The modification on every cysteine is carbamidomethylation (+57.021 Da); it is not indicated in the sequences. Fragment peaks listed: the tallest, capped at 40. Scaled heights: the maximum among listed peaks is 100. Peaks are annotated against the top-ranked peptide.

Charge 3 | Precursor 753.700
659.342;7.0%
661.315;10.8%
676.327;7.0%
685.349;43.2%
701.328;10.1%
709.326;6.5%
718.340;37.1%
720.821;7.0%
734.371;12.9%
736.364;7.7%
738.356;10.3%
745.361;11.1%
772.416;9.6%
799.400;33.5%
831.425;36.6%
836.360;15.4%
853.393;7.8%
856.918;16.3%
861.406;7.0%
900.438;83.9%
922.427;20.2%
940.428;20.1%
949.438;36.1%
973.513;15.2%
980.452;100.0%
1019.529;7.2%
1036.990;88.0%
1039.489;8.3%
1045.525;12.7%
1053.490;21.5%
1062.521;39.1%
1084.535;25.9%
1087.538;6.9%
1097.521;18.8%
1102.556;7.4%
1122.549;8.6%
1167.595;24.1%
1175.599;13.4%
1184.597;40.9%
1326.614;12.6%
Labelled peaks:
980.452,y16++
1036.990,y17++
900.438,y15++
685.349,y11++
799.400,y13++
1084.535,y9+
856.918,y14++
745.361,y6+
701.328,b12++
Candidates:
- SVLCSDLDERPELCEALPR (secure, 99%)
Monoisotopic mass: 2258.0671 Da; Cleavages seen: 9 of 18; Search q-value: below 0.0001; Protein match: Uncharacterized protein (TGVEG_294890, A0A125YHC3); Residues: 446-464; Taxon: Toxoplasma gondii

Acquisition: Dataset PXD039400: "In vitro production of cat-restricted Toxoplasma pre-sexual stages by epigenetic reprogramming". Organisms in this study: Homo sapiens and Toxoplasma gondii RH. Sample details: strain: RH AP2XII-1 mAID / AP2XI-2 mAID; material: infected human foreskin fibroblast cells; genotype: AP2XII-1 and AP2XI-2 conditional double knockdown (auxin-inducible degron); treatment: indole-3-acetic acid (AP2 depletion); time: 48 h; medium: DMEM with 10% fetal bovine serum. Protease used: trypsin. The peptides were measured on Q Exactive HF.